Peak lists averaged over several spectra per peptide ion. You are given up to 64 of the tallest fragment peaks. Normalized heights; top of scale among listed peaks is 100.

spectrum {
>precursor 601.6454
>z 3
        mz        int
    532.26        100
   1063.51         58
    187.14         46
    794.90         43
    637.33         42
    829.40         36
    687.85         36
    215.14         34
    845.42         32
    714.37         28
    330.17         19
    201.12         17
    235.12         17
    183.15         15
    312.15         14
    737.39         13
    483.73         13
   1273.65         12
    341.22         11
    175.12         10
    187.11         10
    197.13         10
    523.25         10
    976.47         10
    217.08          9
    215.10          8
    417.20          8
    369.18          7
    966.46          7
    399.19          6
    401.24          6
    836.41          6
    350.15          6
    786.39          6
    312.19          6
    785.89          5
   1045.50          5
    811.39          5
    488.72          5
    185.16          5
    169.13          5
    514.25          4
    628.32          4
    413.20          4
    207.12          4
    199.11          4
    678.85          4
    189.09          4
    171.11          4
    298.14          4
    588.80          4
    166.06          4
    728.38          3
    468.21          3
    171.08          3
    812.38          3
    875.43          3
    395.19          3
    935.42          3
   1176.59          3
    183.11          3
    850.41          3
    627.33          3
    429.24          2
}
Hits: {"ITDVTPIPHN[Deamidated]GC[Carbamidomethyl]RPPK": "almost certain, 99%"}
Mods: deamidation on N10 and carbamidomethylation on C12; Molecular formula: C78H127N23O24S; Bond coverage: 11 of 15; Protein: Small ribosomal subunit protein uS11 (rpsK, P0A7R9); Residues: 110-125; Taxon: Escherichia coli; Order taken from the database: G11-R13, P14-K16
Explained peaks:
171.11,y3²⁺
183.11,internal VT-H2O
187.11,internal DV-CO
187.14,a2
189.09,internal TD-CO
197.13,b2-H2O
199.11,internal TP
201.12,internal VT
207.12,internal PH-CO
215.10,internal DV
215.14,b2
217.08,internal TD
235.12,internal PH
312.15,b3-H2O
312.19,internal TPI
330.17,b3
341.22,y3
350.15,internal PHN[Deamidated]
401.24,a4
413.20,internal DVTP
417.20,internal TDVT
429.24,b4
483.73,y8²⁺
532.26,y9²⁺
588.80,y10²⁺
627.33,b6
637.33,y11²⁺
678.85,y12-H2O²⁺
687.85,y12²⁺
714.37,y6
728.38,y13-H2O²⁺
737.39,y13²⁺
785.89,y14-H2O²⁺
786.39,y14-NH3²⁺
794.90,y14²⁺
812.38,y7-NH3
829.40,y7
836.41,y15-H2O²⁺
845.42,y15²⁺
966.46,y8
1063.51,y9
1176.59,y10
1273.65,y11

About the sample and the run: Organism of origin: Escherichia coli. The peptide ions were fragmented by HCD.